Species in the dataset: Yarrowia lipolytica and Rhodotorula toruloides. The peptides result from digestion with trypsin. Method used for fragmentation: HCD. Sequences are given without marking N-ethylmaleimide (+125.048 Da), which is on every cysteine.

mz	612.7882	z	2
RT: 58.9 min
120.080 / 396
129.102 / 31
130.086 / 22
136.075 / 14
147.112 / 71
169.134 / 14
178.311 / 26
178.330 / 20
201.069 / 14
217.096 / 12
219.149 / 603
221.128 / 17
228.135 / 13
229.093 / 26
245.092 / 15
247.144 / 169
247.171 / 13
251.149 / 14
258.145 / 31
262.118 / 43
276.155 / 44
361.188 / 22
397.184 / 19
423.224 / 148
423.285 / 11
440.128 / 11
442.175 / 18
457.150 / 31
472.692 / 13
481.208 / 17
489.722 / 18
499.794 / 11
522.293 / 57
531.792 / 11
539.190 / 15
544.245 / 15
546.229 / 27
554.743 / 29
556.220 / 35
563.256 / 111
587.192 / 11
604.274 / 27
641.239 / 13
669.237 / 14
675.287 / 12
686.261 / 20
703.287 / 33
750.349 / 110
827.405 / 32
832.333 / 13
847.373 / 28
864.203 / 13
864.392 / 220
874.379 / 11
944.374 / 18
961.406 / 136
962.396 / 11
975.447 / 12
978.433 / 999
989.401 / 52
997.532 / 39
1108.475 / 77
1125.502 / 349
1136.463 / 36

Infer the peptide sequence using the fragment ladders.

Precursor m/z 612.7882 at 2+ works out to 1223.562 Da neutral mass.

The y ladder begins at 19.018 (water plus a proton) and is read from the C-terminus:
y1 147.112: +128.094 = K
y2 276.155: +129.043 = E
y3 423.224: +147.069 = F
y4 522.293: +99.069 = V
y5 750.349: +228.056 = C(+125.05)
y6 864.392: +114.043 = N
y7 978.433: +114.041 = N
y8 1125.502: +147.069 = F
From the end of the y ladder to the whole peptide (MH+): 99.07 = V

The b-ion series, read from the N-terminus, with a start of 1.007 (one proton):
b2 247.144: +246.137 = a gap that may be F + V (this step gives no order)
b3 361.188: +114.044 = N
b5 703.287: +342.099 = a gap that may be C(+125.05) + N (this step gives no order)

The spectrum is assigned to VFNNCVFEK, calculated mass 1223.564 Da.

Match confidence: secure, 99%
Peak annotations: y1 at 147.112 | y2 at 276.155 | y3 at 423.224 | y4 at 522.293 | y5 at 750.349 | y6 at 864.392 | y7 at 978.433 | y7²⁺ at 489.722 | y8 at 1125.502 | y8²⁺ at 563.256 | b2 at 247.144 | b3 at 361.188 | b5 at 703.287 | y1-H2O at 129.102 | y1-NH3 at 130.086 | y2-H2O at 258.145 | y6-NH3 at 847.373 | y7-NH3 at 961.406 | y7-NH3²⁺ at 481.208 | y8-NH3 at 1108.475 | y8-NH3²⁺ at 554.743 | b5-NH3 at 686.261 | a2 at 219.149 | a5 at 675.287 | precursor-NH3²⁺ at 604.274 | internal NN at 229.093 | internal FN at 262.118 | internal NCV at 442.175 | internal NNC at 457.150 | internal NNCV at 556.220 | imm. F at 120.080